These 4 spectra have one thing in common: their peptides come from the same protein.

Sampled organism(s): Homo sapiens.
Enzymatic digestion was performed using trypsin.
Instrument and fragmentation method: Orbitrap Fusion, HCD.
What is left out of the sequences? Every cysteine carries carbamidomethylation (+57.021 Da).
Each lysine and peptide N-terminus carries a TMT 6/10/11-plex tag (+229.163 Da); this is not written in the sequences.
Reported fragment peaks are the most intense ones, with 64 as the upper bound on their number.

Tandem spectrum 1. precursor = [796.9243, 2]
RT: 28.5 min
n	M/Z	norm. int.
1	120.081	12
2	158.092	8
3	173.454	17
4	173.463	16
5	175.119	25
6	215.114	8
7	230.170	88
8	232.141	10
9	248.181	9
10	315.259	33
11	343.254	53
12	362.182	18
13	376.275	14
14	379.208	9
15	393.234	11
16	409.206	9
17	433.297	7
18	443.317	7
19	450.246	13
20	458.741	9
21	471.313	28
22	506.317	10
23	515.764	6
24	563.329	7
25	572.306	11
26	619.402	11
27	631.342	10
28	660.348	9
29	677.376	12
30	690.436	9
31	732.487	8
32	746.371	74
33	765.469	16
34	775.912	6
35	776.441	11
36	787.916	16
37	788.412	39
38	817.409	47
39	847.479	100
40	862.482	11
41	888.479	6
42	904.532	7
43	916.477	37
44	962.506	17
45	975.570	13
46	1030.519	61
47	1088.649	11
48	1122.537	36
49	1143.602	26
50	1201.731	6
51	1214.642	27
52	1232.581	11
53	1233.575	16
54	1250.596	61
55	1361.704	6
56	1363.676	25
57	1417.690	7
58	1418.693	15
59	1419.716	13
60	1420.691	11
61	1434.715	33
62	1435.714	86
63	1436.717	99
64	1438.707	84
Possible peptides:
  LQCDAVNLAFGR, very high
Marked peaks:
immonium F: 120.08
y1-NH3: 158.09
y1: 175.12
y2-NH3: 215.11
whole tag: 230.17
y2: 232.14
a1: 315.26
b1: 343.25
y3-NH3: 362.18
y3: 379.21
a2: 443.32
y4: 450.25
b2: 471.31
y5: 563.33
b3: 631.34
y6-NH3: 660.35
y6: 677.38
b4: 746.37
y7: 776.44
parent-H2O^2: 787.92
parent-NH3^2: 788.41
b5: 817.41
y8: 847.48
a6: 888.48
b6: 916.48
y9: 962.51
b7: 1030.52
y10: 1122.54
b8: 1143.60
b9: 1214.64
y11-H2O: 1232.58
y11-NH3: 1233.58
y11: 1250.60
b10: 1361.70

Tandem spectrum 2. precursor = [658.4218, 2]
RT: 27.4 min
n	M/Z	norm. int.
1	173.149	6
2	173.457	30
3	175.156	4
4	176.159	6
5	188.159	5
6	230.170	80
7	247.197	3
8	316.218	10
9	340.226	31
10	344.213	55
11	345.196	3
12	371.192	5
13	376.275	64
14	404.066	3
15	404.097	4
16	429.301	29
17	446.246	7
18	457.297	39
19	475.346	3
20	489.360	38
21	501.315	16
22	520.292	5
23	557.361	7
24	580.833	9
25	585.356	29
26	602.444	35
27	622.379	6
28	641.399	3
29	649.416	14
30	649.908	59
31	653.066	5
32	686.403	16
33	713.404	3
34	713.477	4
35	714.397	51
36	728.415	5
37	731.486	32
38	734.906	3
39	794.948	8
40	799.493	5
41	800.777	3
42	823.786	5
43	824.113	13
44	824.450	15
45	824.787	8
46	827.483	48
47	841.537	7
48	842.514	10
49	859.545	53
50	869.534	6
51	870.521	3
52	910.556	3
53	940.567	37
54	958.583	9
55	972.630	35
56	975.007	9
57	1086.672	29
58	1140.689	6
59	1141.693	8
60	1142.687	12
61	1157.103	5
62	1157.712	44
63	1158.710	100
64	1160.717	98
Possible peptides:
  NIQELLK, very high
Marked peaks:
whole tag: 230.17
a1: 316.22
b1: 344.21
internal IQE: 371.19
y1: 376.28
a2: 429.30
b2: 457.30
y2: 489.36
a3: 557.36
b3: 585.36
y3: 602.44
parent-H2O^2: 649.42
parent-NH3^2: 649.91
a4: 686.40
y4-H2O: 713.48
b4: 714.40
y4: 731.49
a5: 799.49
b5: 827.48
y5-H2O: 841.54
y5-NH3: 842.51
y5: 859.55
b6: 940.57
y6: 972.63

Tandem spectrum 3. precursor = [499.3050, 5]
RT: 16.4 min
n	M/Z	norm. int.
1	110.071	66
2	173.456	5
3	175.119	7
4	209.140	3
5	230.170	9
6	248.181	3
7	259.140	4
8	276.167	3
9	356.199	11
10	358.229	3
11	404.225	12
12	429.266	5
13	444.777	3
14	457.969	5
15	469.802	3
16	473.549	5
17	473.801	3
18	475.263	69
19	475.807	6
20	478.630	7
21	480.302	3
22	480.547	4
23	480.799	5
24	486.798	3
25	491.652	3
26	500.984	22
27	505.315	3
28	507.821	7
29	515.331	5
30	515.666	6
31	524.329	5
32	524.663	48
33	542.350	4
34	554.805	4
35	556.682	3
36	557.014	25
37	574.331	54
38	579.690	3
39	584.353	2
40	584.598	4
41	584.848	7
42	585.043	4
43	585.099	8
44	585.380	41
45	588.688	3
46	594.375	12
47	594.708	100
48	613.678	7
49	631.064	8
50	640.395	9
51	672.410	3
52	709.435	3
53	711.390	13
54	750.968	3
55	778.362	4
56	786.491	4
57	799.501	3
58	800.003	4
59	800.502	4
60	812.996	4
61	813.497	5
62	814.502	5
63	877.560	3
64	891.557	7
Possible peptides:
  QAIKDKEAPLHVAQTR, very high
Marked peaks:
immonium H: 110.07
y1: 175.12
whole tag: 230.17
y2-NH3: 259.14
y2: 276.17
y6^2: 356.20
b1: 358.23
y3: 404.23
b2: 429.27
b6^3: 457.97
y4: 475.26
b7^3: 500.98
b5^2: 507.82
b8^3: 524.66
b3: 542.35
b9^3: 557.01
y5: 574.33
b10^3: 594.71
b11^3: 640.40
y6: 711.39
b7^2: 750.97
b8^2: 786.49
b10^2: 891.56

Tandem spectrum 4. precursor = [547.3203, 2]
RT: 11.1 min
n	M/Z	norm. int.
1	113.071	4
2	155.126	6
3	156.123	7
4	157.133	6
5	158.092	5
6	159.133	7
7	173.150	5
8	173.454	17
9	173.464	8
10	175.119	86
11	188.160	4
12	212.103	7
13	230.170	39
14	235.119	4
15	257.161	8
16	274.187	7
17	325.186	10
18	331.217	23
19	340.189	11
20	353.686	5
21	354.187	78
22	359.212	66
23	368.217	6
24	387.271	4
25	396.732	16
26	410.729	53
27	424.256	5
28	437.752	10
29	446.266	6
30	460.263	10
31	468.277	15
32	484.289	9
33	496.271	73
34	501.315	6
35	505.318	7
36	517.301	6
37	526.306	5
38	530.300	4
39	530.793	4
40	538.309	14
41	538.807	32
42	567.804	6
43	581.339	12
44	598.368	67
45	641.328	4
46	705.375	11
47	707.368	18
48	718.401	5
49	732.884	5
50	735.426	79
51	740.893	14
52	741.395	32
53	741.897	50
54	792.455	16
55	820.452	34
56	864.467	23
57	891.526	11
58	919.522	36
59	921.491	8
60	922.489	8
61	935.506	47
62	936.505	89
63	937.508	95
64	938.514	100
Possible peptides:
  EHPNLVR, very high
Marked peaks:
y1-NH3: 158.09
y1: 175.12
internal PN: 212.10
whole tag: 230.17
internal HP: 235.12
y2-NH3: 257.16
y2: 274.19
internal PNL: 325.19
a1: 331.22
b4^2: 354.19
b1: 359.21
y6^2: 368.22
y3: 387.27
b5^2: 410.73
internal PNLV: 424.26
b6^2: 460.26
a2: 468.28
y4-NH3: 484.29
b2: 496.27
y4: 501.32
parent-H2O^2: 538.31
parent-NH3^2: 538.81
y5-NH3: 581.34
y5: 598.37
b4: 707.37
y6-NH3: 718.40
y6: 735.43
a5: 792.46
b5: 820.45
a6: 891.53
b6: 919.52

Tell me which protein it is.
Tektin-4 (TEKT4, Q8WW24).

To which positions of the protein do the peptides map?
EHPNLVR (151-157), NIQELLK (173-179), LQCDAVNLAFGR (283-294), QAIKDKEAPLHVAQTR (329-344).

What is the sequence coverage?
42 of 435 residues, which is 10%.